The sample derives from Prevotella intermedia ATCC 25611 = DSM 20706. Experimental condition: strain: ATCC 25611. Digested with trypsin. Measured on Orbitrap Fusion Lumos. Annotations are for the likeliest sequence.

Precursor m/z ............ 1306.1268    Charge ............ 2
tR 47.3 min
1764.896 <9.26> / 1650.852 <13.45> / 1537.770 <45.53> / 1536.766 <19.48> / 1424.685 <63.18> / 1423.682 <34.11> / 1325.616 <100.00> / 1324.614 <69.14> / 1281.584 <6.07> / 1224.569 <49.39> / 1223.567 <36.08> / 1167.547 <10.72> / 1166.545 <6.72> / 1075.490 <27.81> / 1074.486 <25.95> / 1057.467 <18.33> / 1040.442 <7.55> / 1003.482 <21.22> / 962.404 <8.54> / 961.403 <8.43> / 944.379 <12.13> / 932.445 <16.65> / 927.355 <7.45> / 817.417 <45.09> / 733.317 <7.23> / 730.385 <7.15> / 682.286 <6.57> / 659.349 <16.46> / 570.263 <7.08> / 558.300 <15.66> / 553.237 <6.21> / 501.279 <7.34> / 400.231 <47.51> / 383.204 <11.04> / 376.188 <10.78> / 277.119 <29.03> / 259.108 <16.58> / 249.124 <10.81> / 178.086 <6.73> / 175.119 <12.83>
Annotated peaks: y1 +R at 175.12, y3 +PQ at 400.23, y4 +T at 501.28, y5 +G at 558.30, y6 +T at 659.35, y7 +A at 730.39, y8 +S at 817.42, y9 +D at 932.45, y10 +A at 1003.48, y11 +Y at 1166.55, y12 +G at 1223.57, y13 +T at 1324.61, y14 +V at 1423.68, y15 +L at 1536.77, b8 at 962.40, b9 +L at 1075.49, y3-NH3 at 383.20, b8-H2O at 944.38, b9-H2O at 1057.47, y12 iso1 at 1224.57, y13 iso1 at 1325.62
Plausible peptides:
#1 (cam)-YAVDNNNNLLVTGYADSATGTPQR: 0.50
#2 YAVD(cam)NNNNLLVTGYADSATGTPQR: 0.20
The peaks do not settle the modification site.